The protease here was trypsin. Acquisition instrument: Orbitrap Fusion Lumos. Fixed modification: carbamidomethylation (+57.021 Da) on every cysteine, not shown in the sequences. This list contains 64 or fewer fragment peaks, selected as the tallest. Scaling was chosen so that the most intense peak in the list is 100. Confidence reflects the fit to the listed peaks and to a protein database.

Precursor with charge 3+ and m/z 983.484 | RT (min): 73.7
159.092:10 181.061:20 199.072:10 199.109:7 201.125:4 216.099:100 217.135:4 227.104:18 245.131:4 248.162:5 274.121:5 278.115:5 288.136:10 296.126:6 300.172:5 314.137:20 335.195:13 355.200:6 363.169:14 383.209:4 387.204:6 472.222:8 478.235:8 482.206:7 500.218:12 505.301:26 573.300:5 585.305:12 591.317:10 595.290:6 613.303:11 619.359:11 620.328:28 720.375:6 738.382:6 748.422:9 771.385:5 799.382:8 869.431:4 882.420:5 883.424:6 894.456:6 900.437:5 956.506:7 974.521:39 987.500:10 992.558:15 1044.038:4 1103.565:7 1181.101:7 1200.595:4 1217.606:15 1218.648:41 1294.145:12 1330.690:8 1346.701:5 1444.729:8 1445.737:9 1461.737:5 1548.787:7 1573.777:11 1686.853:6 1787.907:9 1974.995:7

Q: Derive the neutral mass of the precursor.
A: In daltons, 2947.430, from (m/z − 1.00728) × 3.

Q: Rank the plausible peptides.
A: SQFPESWLWTIENLNEPEKN(deam)GISTK (99%)

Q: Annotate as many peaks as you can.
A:
y3-H2O++ 159.09
b2-NH3 199.07
int. PE-CO 199.11
int. IS 201.13
b2 216.10
int. FP-CO 217.14
int. PE 227.10
int. FP 245.13
y2 248.16
int. SW 274.12
int. WT 288.14
int. PES-H2O 296.13
int. WL 300.17
int. PES 314.14
y3 335.20
int. PEK 355.20
b3 363.17
int. SWL 387.20
int. PESW 500.22
y5 505.30
int. PESWL 613.30
y6 620.33
y7 748.42
int. PESWLW 799.38
y16++ 894.46
y9-H2O 956.51
y9 974.52
y17++ 987.50
y18++ 1044.04
y10 1103.57
y11 1217.61
y12 1330.69
y13 1444.73
y13 isotope 1445.74
y14 1573.78
y15 1686.85
y16 1787.91

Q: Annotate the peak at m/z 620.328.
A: The identity of the m/z 620.328 peak is y6: the last 6 residues (NGISTK), charge 1+.

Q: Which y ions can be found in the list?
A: y2, y3, y5, y6, y7, y9, y10, y11, y12, y13, y14, y15, y16, y17 and y18.

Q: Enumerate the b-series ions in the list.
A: b2 and b3.